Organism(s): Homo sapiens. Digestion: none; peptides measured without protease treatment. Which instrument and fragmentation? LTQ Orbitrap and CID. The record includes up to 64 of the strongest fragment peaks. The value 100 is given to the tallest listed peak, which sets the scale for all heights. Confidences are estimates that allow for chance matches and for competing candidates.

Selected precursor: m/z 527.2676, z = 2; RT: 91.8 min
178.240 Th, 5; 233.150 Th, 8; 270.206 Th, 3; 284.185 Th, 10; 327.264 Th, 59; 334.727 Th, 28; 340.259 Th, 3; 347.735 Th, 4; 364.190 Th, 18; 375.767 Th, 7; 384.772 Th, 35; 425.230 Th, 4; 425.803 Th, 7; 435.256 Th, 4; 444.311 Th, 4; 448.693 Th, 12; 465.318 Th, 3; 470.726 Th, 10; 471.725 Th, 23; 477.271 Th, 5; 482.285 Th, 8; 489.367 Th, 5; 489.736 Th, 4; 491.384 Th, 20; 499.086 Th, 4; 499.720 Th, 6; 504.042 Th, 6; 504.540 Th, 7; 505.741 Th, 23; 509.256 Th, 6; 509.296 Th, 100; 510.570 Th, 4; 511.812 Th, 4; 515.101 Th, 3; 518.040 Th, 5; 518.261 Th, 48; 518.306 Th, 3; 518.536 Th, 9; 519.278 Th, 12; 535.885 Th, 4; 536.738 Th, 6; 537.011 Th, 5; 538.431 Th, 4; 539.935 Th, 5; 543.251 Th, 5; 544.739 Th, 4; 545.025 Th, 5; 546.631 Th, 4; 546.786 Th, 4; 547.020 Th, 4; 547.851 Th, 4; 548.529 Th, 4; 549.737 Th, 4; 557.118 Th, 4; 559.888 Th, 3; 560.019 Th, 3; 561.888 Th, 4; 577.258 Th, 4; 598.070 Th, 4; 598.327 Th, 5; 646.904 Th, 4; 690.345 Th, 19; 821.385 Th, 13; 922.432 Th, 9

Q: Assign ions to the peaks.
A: y2 = 233.150, y3 = 364.190, y4 = 477.271, b5 = 577.258, b6 = 690.345, b7 = 821.385, b8 = 922.432, prec-H2O++ = 518.261

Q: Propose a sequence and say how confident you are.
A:
#1 FSVENIMTL - strong